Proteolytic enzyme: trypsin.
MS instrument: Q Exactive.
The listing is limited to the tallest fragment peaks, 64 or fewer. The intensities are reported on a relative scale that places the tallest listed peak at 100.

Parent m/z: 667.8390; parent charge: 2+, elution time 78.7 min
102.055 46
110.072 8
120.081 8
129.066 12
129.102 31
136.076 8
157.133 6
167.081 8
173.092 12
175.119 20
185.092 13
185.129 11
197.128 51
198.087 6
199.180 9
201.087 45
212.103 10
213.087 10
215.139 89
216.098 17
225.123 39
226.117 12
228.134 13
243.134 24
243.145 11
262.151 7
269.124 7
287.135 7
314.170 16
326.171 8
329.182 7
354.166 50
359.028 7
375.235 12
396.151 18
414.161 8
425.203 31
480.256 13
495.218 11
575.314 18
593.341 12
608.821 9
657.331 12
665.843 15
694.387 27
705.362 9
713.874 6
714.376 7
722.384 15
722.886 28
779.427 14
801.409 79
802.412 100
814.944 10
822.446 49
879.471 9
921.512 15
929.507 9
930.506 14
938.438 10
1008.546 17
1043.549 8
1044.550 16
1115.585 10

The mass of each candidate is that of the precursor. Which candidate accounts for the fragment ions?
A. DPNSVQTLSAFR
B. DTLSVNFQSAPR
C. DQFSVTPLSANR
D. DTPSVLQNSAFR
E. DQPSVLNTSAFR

Answer: A
The number of matched b and y ions is 9 for A, 2 for B, 2 for C, 2 for D and 2 for E.

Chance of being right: 99%
Peak labels: 175.119 -> y1, 480.256 -> y4, 593.341 -> y5, 694.387 -> y6, 822.446 -> y7, 921.512 -> y8, 1008.546 -> y9, 213.087 -> b2, 414.161 -> b4, 396.151 -> b4-H2O, 495.218 -> b5-H2O, 185.092 -> a2, 120.081 -> Imm-F